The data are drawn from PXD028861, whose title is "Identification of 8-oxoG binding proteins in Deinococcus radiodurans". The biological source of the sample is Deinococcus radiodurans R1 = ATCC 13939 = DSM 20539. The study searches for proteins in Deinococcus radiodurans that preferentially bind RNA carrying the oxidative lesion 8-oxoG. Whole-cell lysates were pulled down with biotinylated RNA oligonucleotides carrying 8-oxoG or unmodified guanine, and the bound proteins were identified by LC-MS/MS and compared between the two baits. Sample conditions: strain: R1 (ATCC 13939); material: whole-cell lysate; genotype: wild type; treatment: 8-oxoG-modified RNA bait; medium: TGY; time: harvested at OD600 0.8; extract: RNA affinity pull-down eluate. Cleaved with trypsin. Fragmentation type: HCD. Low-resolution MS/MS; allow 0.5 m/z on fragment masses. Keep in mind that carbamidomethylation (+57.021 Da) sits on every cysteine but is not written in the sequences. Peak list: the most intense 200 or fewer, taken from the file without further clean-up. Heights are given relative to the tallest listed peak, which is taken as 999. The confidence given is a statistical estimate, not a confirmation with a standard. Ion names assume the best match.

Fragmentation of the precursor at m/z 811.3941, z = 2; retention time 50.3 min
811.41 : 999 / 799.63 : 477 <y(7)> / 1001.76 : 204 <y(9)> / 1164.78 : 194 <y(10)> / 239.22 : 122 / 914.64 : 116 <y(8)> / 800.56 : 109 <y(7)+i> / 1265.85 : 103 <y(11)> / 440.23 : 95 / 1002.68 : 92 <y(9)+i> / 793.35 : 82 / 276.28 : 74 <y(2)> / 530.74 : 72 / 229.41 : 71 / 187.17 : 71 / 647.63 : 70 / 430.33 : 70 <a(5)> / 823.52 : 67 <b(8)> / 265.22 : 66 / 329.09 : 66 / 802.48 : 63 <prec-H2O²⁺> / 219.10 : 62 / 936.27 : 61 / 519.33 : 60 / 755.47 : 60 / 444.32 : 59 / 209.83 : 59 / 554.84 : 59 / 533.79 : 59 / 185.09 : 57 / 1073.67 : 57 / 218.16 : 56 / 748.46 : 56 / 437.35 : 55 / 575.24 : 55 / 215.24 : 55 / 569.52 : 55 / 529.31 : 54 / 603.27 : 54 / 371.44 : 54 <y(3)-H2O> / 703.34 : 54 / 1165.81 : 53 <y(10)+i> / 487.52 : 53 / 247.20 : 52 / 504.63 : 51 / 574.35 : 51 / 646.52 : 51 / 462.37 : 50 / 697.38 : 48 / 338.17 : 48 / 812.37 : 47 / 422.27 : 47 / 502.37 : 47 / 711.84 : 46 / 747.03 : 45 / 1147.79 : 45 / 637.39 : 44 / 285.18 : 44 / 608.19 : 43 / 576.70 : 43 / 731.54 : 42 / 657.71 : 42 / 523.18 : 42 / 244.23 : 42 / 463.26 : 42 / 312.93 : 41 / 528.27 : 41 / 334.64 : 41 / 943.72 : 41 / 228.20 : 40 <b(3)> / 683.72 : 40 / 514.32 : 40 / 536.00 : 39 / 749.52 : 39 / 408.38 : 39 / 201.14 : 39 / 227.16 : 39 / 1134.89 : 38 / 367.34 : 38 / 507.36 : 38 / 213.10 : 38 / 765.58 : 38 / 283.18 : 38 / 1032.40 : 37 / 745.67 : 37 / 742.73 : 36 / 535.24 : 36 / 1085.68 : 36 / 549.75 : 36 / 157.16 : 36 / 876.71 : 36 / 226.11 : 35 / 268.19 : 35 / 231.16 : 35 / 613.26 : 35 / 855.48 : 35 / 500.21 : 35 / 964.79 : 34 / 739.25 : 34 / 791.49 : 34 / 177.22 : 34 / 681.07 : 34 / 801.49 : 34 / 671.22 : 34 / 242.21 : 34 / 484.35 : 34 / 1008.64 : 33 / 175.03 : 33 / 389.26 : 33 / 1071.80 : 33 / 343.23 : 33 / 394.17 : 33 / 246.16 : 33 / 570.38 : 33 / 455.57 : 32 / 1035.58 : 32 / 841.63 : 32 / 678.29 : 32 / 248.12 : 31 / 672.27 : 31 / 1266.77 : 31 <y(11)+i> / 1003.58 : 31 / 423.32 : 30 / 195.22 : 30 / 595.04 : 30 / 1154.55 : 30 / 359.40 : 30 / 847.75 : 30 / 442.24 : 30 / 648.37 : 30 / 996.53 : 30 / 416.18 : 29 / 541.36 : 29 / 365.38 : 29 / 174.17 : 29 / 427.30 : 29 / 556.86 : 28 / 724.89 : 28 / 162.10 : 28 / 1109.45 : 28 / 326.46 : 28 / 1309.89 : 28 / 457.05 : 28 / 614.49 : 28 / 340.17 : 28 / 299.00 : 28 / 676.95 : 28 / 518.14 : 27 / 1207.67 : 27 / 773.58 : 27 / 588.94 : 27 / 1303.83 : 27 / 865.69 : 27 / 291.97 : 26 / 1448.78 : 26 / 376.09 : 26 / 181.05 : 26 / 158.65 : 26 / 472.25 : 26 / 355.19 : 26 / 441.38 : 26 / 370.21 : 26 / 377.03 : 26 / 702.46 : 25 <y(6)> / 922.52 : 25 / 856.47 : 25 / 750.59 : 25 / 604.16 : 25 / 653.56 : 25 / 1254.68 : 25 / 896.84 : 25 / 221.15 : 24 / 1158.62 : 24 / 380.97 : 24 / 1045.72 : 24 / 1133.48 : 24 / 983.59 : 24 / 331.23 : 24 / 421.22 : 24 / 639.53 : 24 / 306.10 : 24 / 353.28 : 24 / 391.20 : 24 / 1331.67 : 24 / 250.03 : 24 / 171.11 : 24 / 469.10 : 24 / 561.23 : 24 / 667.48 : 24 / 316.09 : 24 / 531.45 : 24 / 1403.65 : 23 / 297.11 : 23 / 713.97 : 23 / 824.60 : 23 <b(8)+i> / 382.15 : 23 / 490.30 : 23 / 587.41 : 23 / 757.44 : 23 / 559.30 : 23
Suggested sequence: LGGETYSDPQGQLTR
Confidence in the match: almost certain, 99%
Close rivals: none
Modifications: none; Explained intensity: 19%; Bonds covered: 8 of 14; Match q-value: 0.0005; Source protein: Tyrosine--tRNA ligase (tyrS, Q9RR63); Species: Deinococcus radiodurans